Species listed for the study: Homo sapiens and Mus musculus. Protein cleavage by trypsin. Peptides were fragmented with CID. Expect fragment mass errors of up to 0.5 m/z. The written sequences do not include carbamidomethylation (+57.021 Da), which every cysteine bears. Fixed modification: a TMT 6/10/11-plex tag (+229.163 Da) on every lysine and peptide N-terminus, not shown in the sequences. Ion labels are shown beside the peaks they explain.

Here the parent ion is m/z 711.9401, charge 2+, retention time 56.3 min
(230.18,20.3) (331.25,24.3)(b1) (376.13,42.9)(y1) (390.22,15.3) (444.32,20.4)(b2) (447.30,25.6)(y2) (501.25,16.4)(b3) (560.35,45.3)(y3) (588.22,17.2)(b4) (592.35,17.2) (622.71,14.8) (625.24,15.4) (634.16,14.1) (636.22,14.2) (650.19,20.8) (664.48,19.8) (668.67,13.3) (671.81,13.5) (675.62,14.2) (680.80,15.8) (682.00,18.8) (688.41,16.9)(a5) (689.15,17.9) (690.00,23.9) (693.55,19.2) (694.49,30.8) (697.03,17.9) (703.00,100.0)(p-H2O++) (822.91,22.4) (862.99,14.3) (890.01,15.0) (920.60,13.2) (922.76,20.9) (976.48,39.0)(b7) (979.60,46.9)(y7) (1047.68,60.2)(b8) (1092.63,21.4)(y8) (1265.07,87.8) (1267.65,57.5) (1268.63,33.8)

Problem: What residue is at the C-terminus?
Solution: That is lysine (K).

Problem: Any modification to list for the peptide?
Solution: None.

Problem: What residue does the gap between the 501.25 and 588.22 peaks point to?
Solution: A residue mass of 87.03, that of serine (S), matches the observed gap of 86.97.

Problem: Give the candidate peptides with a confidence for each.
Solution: TLGSQFLAK 99%

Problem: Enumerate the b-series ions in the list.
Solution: b1, b2, b3, b4, b7 and b8.

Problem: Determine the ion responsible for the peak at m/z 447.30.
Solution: Ion y2 is the peak at m/z 447.30: the last 2 residues (AK), charge 1+.

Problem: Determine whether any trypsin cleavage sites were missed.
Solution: There are none.